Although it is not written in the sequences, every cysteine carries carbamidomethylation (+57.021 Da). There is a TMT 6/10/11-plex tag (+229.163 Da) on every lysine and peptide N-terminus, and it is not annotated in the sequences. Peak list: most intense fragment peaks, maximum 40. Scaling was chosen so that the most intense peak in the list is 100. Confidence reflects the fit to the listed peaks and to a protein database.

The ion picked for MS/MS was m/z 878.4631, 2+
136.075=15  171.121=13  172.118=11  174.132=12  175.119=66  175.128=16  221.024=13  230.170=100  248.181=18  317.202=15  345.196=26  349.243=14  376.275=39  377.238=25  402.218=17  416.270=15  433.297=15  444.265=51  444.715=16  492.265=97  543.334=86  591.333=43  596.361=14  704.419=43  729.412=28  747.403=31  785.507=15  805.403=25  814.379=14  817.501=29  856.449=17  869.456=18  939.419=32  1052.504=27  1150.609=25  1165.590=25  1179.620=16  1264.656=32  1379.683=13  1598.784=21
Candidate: FDVIIGGMSTTTER 90%
Molecular formula: C73[13C]4H127N18[15N]O25S
Precursor mass error: +2.3 ppm
Cleavages seen: 6 of 13
From protein: Amino acid ABC transporter substrate-binding protein (DQK91_17565, A0A6P1ZCS0)
Stretches of unproven order: G6-E13
Peak assignments: 175.119 y1, 230.170 intact tag, 349.243 a1, 377.238 b1, 492.265 b2, 591.333 b3, 704.419 b4, 817.501 b5, 869.456 p-H2O^2, 939.419 y9, 1052.504 y10, 1165.590 y11, 1264.656 y12, 1379.683 y13

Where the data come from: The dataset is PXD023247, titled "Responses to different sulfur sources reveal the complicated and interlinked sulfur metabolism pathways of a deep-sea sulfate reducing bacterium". This one is from Oceanidesulfovibrio marinus. Experimental condition: run type: fraction series; strain: CS1; material: cells. Proteolysis: trypsin. Spectra were acquired by HCD fragmentation; the instrument was Q Exactive Plus.